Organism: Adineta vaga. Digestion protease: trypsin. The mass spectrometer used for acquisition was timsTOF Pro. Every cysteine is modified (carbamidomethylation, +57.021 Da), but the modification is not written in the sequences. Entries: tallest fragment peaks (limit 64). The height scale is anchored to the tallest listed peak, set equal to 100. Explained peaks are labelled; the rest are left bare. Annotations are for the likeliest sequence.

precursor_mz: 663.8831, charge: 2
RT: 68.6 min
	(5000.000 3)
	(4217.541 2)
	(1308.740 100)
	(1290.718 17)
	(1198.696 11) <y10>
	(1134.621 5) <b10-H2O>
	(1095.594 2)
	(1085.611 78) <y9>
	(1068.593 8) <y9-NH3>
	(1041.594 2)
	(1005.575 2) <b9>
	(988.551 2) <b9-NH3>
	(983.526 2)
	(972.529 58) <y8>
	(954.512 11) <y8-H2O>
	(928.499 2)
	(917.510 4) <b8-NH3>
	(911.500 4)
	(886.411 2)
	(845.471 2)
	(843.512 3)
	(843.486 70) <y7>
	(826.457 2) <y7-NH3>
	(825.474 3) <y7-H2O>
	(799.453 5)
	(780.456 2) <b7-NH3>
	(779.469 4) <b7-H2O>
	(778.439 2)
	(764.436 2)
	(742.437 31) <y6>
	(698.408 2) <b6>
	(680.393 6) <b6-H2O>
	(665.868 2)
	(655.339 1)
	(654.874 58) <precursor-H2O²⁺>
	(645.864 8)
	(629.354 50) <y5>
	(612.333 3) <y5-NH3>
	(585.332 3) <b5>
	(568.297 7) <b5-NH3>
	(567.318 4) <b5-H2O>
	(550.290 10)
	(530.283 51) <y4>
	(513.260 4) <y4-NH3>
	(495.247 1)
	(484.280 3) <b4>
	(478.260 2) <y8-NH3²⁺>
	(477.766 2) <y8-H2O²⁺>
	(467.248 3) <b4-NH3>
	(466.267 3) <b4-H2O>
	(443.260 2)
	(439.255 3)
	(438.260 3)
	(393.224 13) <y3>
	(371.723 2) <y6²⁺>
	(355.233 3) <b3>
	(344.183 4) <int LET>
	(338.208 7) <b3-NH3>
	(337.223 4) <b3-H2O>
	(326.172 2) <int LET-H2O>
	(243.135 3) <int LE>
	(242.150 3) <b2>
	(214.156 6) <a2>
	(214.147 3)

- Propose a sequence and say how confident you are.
  QILETLVHAFR
Match probability: 99%

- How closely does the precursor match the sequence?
  The m/z calculates to 663.8801, so the error is +4.6 ppm.

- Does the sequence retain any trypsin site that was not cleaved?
  No missed cleavages.